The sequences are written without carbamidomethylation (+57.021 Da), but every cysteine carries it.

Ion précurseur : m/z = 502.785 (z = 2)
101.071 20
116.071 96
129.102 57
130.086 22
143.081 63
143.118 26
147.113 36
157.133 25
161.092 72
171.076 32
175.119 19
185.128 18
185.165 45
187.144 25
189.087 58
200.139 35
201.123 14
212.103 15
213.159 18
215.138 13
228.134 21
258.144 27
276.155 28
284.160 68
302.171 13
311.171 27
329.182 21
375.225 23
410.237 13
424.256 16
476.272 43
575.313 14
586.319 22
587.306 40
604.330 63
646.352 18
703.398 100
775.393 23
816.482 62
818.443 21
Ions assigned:
y1: 147.113
y2: 276.155
y3: 375.225
y4: 476.272
y5: 604.330
y6: 703.398
y7: 816.482
b2: 189.087
b3: 302.171
y1-H2O: 129.102
y1-NH3: 130.086
y2-H2O: 258.144
y5-H2O: 586.319
y5-NH3: 587.306
b2-H2O: 171.076
b3-H2O: 284.160
a2: 161.092
internal LV-CO: 185.165
internal TL-CO: 187.144
internal VQ-CO: 200.139
internal TV: 201.123
internal LV: 213.159
internal TL: 215.138
internal VQ: 228.134
internal VQT-H2O: 311.171
internal VQT: 329.182
immonium Q: 101.071
Interpretation: STLVQTVEK, probability 0.99
PTMs: none
Molecular formula: C43H77N11O16
Share of listed intensity explained: 73%
Backbone bonds with an ion: 7 of 8
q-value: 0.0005
Source protein: Thioredoxin domain-containing protein (D9Q98_004312, A0A9D4TS18)
Position in protein: 153-161
Organism: Chlorella vulgaris

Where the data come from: Sample species: Chlorella vulgaris. Sample conditions: material: whole cells; treatment: spark discharge; extract: pellet; time: directly processed. Digestion was done with trypsin. Precursors were fragmented using HCD; instrument: Q Exactive.